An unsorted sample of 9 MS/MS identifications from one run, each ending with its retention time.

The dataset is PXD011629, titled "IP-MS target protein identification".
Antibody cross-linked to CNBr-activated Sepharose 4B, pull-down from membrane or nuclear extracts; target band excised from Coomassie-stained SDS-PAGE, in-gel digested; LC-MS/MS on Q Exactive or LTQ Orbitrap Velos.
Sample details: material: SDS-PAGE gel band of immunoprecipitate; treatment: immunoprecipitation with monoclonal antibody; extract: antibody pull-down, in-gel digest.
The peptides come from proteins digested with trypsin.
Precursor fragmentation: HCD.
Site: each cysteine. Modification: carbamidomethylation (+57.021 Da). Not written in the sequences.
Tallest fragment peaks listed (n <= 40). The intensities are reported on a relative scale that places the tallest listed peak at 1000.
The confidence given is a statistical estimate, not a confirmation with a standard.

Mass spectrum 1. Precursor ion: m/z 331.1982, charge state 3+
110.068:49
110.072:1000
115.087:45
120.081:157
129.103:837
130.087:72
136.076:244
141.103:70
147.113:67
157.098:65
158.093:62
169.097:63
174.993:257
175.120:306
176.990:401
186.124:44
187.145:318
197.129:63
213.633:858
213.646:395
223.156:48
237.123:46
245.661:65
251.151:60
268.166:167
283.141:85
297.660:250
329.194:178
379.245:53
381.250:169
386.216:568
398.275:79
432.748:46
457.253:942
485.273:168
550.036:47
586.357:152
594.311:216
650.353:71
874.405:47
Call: KGVLHAGPGR
Probability correct: 99%
Fragment matches:
110.068:49 [none]
110.072:1000 [imm(H)]
115.087:45 [none]
120.081:157 [none]
129.103:837 [GV-CO internal]
130.087:72 [none]
136.076:244 [none]
141.103:70 [none]
147.113:67 [none]
157.098:65 [GV internal]
158.093:62 [y1-NH3]
169.097:63 [b2-NH3]
174.993:257 [none]
175.120:306 [y1]
176.990:401 [none]
186.124:44 [b2]
187.145:318 [none]
197.129:63 [none]
213.633:858 [none]
213.646:395 [none]
223.156:48 [LH-CO internal]
237.123:46 [none]
245.661:65 [none]
251.151:60 [LH internal]
268.166:167 [none]
283.141:85 [AGPG internal]
297.660:250 [y6 2+]
329.194:178 [y3]
379.245:53 [none]
381.250:169 [b4-NH3]
386.216:568 [y4]
398.275:79 [b4]
432.748:46 [none]
457.253:942 [y5]
485.273:168 [none]
550.036:47 [none]
586.357:152 [none]
594.311:216 [y6]
650.353:71 [none]
874.405:47 [none]
RT (min): 21.3

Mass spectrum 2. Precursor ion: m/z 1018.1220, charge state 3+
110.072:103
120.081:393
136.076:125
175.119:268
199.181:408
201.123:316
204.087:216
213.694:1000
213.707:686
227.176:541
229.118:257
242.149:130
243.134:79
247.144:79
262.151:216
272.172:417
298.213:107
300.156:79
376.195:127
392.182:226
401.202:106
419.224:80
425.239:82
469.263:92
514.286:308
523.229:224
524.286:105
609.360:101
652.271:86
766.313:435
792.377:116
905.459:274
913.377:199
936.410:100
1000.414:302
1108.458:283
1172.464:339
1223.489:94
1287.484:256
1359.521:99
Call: LLASEIYDILQSSNM[+15.9949]ADGDSFNEM[+15.9949]NSR
Probability correct: 99%
Fragment matches:
110.072:103 [none]
120.081:393 [imm(F)]
136.076:125 [imm(Y)]
175.119:268 [y1]
199.181:408 [a2]
201.123:316 [DI-CO internal]
204.087:216 [none]
213.694:1000 [none]
213.707:686 [none]
227.176:541 [b2]
229.118:257 [DI internal]
242.149:130 [LQ internal]
243.134:79 [EI internal]
247.144:79 [none]
262.151:216 [y2]
272.172:417 [none]
298.213:107 [b3]
300.156:79 [none]
376.195:127 [y3]
392.182:226 [IYD internal]
401.202:106 [LASE internal]
419.224:80 [none]
425.239:82 [none]
469.263:92 [none]
514.286:308 [b5]
523.229:224 [y4]
524.286:105 [none]
609.360:101 [b6-H2O]
652.271:86 [y5]
766.313:435 [y6]
792.377:116 [none]
905.459:274 [b8]
913.377:199 [y7]
936.410:100 [y8-CH4SO]
1000.414:302 [y8]
1108.458:283 [y10-CH4SO]
1172.464:339 [y10]
1223.489:94 [y11-CH4SO]
1287.484:256 [y11]
1359.521:99 [none]
RT (min): 59.4

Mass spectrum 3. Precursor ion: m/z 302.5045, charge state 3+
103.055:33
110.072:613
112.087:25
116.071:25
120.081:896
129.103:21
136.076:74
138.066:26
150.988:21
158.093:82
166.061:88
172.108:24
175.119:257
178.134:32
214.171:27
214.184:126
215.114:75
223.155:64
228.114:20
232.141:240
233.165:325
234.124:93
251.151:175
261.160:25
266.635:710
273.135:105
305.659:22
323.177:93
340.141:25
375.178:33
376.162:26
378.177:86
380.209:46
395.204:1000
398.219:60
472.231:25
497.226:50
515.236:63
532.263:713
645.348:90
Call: LFLHYGR
Probability correct: 99%
Fragment matches:
103.055:33 [none]
110.072:613 [imm(H)]
112.087:25 [imm(R-NH3)]
116.071:25 [none]
120.081:896 [imm(F)]
129.103:21 [none]
136.076:74 [imm(Y)]
138.066:26 [none]
150.988:21 [none]
158.093:82 [y1-NH3]
166.061:88 [none]
172.108:24 [none]
175.119:257 [y1]
178.134:32 [none]
214.171:27 [none]
214.184:126 [none]
215.114:75 [y2-NH3]
223.155:64 [LH-CO internal]
228.114:20 [none]
232.141:240 [y2]
233.165:325 [a2]
234.124:93 [none]
251.151:175 [LH internal]
261.160:25 [b2]
266.635:710 [y4 2+]
273.135:105 [none]
305.659:22 [none]
323.177:93 [y5 2+]
340.141:25 [none]
375.178:33 [none]
376.162:26 [none]
378.177:86 [y3-NH3]
380.209:46 [none]
395.204:1000 [y3]
398.219:60 [FLH internal]
472.231:25 [none]
497.226:50 [none]
515.236:63 [y4-NH3]
532.263:713 [y4]
645.348:90 [y5]
RT (min): 36.2

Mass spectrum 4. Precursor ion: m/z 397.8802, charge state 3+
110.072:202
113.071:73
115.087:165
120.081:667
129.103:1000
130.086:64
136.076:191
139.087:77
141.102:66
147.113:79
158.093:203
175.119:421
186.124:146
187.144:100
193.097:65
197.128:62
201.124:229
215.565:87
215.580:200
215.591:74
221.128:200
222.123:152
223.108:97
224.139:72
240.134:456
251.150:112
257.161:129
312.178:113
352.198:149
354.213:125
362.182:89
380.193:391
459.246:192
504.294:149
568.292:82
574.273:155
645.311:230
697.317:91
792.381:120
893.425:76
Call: GKITFADFHR
Probability correct: 99%
Fragment matches:
110.072:202 [imm(H)]
113.071:73 [none]
115.087:165 [none]
120.081:667 [imm(F)]
129.103:1000 [none]
130.086:64 [none]
136.076:191 [none]
139.087:77 [none]
141.102:66 [b3-H2O 2+]
147.113:79 [none]
158.093:203 [y1-NH3]
175.119:421 [y1]
186.124:146 [b2]
187.144:100 [none]
193.097:65 [none]
197.128:62 [none]
201.124:229 [none]
215.565:87 [none]
215.580:200 [none]
215.591:74 [none]
221.128:200 [none]
222.123:152 [none]
223.108:97 [none]
224.139:72 [none]
240.134:456 [none]
251.150:112 [none]
257.161:129 [none]
312.178:113 [y2]
352.198:149 [none]
354.213:125 [none]
362.182:89 [none]
380.193:391 [none]
459.246:192 [y3]
504.294:149 [none]
568.292:82 [none]
574.273:155 [y4]
645.311:230 [y5]
697.317:91 [none]
792.381:120 [y6]
893.425:76 [y7]
RT (min): 35.9

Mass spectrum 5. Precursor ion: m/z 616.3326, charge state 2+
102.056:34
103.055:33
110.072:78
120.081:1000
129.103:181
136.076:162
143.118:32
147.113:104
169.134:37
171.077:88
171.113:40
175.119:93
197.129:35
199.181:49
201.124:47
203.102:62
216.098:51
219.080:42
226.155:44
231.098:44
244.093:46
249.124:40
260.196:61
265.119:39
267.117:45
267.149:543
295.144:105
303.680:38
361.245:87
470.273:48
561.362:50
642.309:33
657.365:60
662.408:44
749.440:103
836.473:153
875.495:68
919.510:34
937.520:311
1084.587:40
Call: FFTSSTSLTLK
Probability correct: 99%
Fragment matches:
102.056:34 [none]
103.055:33 [none]
110.072:78 [none]
120.081:1000 [imm(F)]
129.103:181 [y1-H2O]
136.076:162 [none]
143.118:32 [none]
147.113:104 [y1]
169.134:37 [none]
171.077:88 [none]
171.113:40 [none]
175.119:93 [none]
197.129:35 [none]
199.181:49 [none]
201.124:47 [SL internal]
203.102:62 [none]
216.098:51 [none]
219.080:42 [none]
226.155:44 [none]
231.098:44 [none]
244.093:46 [none]
249.124:40 [FT internal]
260.196:61 [y2]
265.119:39 [none]
267.117:45 [none]
267.149:543 [a2]
295.144:105 [b2]
303.680:38 [none]
361.245:87 [y3]
470.273:48 [none]
561.362:50 [y5]
642.309:33 [none]
657.365:60 [none]
662.408:44 [y6]
749.440:103 [y7]
836.473:153 [y8]
875.495:68 [none]
919.510:34 [y9-H2O]
937.520:311 [y9]
1084.587:40 [y10]
RT (min): 43.4

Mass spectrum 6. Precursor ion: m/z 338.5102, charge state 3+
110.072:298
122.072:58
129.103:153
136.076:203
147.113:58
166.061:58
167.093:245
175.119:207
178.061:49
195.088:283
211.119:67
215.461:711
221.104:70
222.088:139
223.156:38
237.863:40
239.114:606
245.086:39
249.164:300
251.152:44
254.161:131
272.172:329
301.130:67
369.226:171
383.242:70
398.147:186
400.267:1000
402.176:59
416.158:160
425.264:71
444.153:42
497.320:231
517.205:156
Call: THYDPPRK
Probability correct: 99%
Fragment matches:
110.072:298 [imm(H)]
122.072:58 [none]
129.103:153 [y1-H2O]
136.076:203 [imm(Y)]
147.113:58 [y1]
166.061:58 [none]
167.093:245 [none]
175.119:207 [none]
178.061:49 [none]
195.088:283 [none]
211.119:67 [a2]
215.461:711 [none]
221.104:70 [b2-H2O]
222.088:139 [none]
223.156:38 [none]
237.863:40 [none]
239.114:606 [b2]
245.086:39 [none]
249.164:300 [y4 2+]
251.152:44 [none]
254.161:131 [PR internal]
272.172:329 [none]
301.130:67 [HY internal]
369.226:171 [none]
383.242:70 [y3-NH3]
398.147:186 [none]
400.267:1000 [y3]
402.176:59 [b3]
416.158:160 [HYD internal]
425.264:71 [none]
444.153:42 [none]
497.320:231 [y4]
517.205:156 [b4]
RT (min): 20.3

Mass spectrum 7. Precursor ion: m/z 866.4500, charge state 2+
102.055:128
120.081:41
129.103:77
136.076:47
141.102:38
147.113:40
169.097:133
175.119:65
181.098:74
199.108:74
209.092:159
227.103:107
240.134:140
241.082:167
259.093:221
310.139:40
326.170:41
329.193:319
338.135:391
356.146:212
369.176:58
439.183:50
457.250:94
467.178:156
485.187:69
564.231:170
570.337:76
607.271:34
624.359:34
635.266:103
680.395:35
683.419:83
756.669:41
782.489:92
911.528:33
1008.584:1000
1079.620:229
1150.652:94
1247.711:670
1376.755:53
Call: EPEEPAAPEVLLQPGR
Probability correct: 99%
Fragment matches:
102.055:128 [a1]
120.081:41 [none]
129.103:77 [none]
136.076:47 [none]
141.102:38 [PA-CO internal]
147.113:40 [none]
169.097:133 [PA internal]
175.119:65 [y1]
181.098:74 [none]
199.108:74 [a2]
209.092:159 [b2-H2O]
227.103:107 [b2]
240.134:140 [PAA internal]
241.082:167 [EE-H2O internal]
259.093:221 [EE internal]
310.139:40 [none]
326.170:41 [PEV internal]
329.193:319 [y3]
338.135:391 [b3-H2O]
356.146:212 [b3]
369.176:58 [EPAA internal]
439.183:50 [none]
457.250:94 [y4]
467.178:156 [b4-H2O]
485.187:69 [b4]
564.231:170 [b5-H2O]
570.337:76 [y5]
607.271:34 [none]
624.359:34 [y12 2+]
635.266:103 [b6-H2O]
680.395:35 [PEVLLQ internal]
683.419:83 [y6]
756.669:41 [none]
782.489:92 [y7]
911.528:33 [y8]
1008.584:1000 [y9]
1079.620:229 [y10]
1150.652:94 [y11]
1247.711:670 [y12]
1376.755:53 [y13]
RT (min): 44.6

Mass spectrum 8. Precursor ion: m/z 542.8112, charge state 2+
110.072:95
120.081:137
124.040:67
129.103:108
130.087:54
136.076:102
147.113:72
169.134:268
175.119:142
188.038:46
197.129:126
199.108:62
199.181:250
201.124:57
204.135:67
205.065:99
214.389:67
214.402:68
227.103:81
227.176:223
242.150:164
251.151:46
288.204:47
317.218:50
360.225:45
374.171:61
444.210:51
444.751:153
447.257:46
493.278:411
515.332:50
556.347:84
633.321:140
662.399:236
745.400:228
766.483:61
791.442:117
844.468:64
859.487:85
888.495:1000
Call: VPPEFLVQR
Probability correct: 99%
Fragment matches:
110.072:95 [none]
120.081:137 [imm(F)]
124.040:67 [none]
129.103:108 [none]
130.087:54 [none]
136.076:102 [none]
147.113:72 [none]
169.134:268 [a2]
175.119:142 [y1]
188.038:46 [none]
197.129:126 [b2]
199.108:62 [PE-CO internal]
199.181:250 [none]
201.124:57 [none]
204.135:67 [none]
205.065:99 [none]
214.389:67 [none]
214.402:68 [none]
227.103:81 [PE internal]
227.176:223 [none]
242.150:164 [none]
251.151:46 [none]
288.204:47 [none]
317.218:50 [none]
360.225:45 [none]
374.171:61 [PEF internal]
444.210:51 [none]
444.751:153 [y7 2+]
447.257:46 [none]
493.278:411 [y8 2+]
515.332:50 [y4]
556.347:84 [none]
633.321:140 [none]
662.399:236 [y5]
745.400:228 [none]
766.483:61 [none]
791.442:117 [y6]
844.468:64 [none]
859.487:85 [none]
888.495:1000 [y7]
Probable second peptide in the scan: ILIIGESGVGK (2+, m/z 543.33): y1 at 147.11, y2 at 204.14, b2 at 227.18, y4 at 360.23, y5 at 447.26, y7 at 633.32, y9 at 859.49
RT (min): 42.1

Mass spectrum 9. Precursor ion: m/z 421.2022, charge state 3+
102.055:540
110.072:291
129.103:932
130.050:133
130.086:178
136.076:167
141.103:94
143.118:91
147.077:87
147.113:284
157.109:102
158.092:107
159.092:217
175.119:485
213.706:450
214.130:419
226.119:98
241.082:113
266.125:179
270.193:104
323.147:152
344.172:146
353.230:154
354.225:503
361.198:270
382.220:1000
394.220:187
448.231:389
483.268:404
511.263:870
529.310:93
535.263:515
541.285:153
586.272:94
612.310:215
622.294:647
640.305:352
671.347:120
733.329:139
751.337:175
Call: RGPAEESSSWR
Probability correct: 99%
Fragment matches:
102.055:540 [imm(E)]
110.072:291 [none]
129.103:932 [none]
130.050:133 [none]
130.086:178 [none]
136.076:167 [none]
141.103:94 [none]
143.118:91 [none]
147.077:87 [none]
147.113:284 [none]
157.109:102 [y1-H2O]
158.092:107 [y1-NH3]
159.092:217 [imm(W)]
175.119:485 [y1]
213.706:450 [none]
214.130:419 [b2]
226.119:98 [GPA internal]
241.082:113 [none]
266.125:179 [none]
270.193:104 [none]
323.147:152 [none]
344.172:146 [y2-NH3]
353.230:154 [none]
354.225:503 [a4]
361.198:270 [y2]
382.220:1000 [b4]
394.220:187 [none]
448.231:389 [y3]
483.268:404 [a5]
511.263:870 [b5]
529.310:93 [none]
535.263:515 [y4]
541.285:153 [none]
586.272:94 [none]
612.310:215 [a6]
622.294:647 [y5]
640.305:352 [b6]
671.347:120 [none]
733.329:139 [y6-H2O]
751.337:175 [y6]
RT (min): 25.9